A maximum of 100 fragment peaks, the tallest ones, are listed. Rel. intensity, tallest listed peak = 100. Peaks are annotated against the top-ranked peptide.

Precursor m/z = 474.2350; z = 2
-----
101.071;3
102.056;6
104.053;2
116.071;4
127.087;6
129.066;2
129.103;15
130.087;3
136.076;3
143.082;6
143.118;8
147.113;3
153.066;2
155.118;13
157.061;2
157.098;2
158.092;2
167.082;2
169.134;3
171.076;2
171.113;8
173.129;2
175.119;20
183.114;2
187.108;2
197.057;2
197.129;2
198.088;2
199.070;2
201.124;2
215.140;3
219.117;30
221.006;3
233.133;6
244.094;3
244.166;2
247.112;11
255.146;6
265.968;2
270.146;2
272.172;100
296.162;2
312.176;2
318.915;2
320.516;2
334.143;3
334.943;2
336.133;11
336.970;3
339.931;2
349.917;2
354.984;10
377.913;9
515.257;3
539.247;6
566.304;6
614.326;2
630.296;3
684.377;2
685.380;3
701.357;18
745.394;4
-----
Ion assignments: {"Q immonium": 101.071, "M immonium": 104.053, "y1-NH3": 158.092, "y1": 175.119, "b2-CH4SO": 183.114, "internal VS": 187.108, "a2": 219.117, "internal QD": 244.094, "b2": 247.112, "y2-NH3": 255.146, "b3-CH4SO": 270.146, "y2": 272.172, "b3": 334.143, "y4": 515.257, "y5": 614.326, "y6": 701.357}
Proposed sequence: M(ox)VSVQDPR
Conf.: firm
Modifications: oxidation on M1
Monoisotopic mass: 946.4542 Da
Mass error: +1.3 ppm
Explained intensity: 53%
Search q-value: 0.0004
Protein's organism: Drosophila melanogaster
Residues whose order the peaks leave open: M1-V2, Q5-D6

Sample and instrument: Sampled organism(s): Drosophila melanogaster. Cleaved with trypsin. How were the spectra acquired? On Q Exactive, using HCD.